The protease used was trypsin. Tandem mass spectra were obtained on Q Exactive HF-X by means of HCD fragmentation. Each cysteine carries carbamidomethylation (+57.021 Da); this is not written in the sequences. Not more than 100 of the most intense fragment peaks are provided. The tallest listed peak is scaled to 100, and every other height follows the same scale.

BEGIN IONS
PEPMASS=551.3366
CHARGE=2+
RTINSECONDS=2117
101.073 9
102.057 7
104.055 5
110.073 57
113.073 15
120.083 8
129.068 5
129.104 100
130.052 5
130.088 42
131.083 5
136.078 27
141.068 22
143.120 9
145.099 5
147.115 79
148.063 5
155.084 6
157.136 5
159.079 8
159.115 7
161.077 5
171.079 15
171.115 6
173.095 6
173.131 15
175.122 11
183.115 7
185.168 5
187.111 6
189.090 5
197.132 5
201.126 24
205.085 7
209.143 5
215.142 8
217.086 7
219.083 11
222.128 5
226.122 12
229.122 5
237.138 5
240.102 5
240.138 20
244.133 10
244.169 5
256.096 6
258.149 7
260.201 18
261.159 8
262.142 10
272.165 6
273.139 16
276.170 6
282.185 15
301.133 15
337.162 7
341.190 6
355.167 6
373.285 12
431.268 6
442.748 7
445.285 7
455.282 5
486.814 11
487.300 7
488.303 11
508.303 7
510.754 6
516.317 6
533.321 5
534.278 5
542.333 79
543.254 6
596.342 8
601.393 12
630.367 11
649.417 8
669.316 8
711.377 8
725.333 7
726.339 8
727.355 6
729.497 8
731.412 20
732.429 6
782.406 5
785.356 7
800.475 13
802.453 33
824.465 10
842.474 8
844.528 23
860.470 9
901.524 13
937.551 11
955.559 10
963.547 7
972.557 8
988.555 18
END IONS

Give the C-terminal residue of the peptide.
Residue: lysine (K).

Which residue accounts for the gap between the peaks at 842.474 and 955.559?
Difference 113.085, in line with leucine or isoleucine (L/I) (residue mass 113.084).

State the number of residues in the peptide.
Its length is 9 residues.

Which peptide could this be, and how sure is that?
EKDKLDLLK
Probability correct: 99%
Competing matches: nothing close

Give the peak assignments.
- 147.115: y1
- 260.201: y2
- 373.285: y3
- 729.497: y6
- 844.528: y7
- 486.814: y8^2
- 258.149: b2
- 842.474: b7
- 955.559: b8
- 129.104: y1-H2O
- 130.088: y1-NH3
- 240.138: b2-H2O
- 355.167: b3-H2O
- 596.342: b5-H2O
- 711.377: b6-H2O
- 824.465: b7-H2O
- 937.551: b8-H2O
- 102.057: a1
- 542.333: parent-H2O^2

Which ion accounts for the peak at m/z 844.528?
The ion y7 gives the peak at m/z 844.528; it corresponds to the last 7 residues (DKLDLLK), charge 1+.

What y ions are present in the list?
y1, y2, y3, y6, y7 and y8.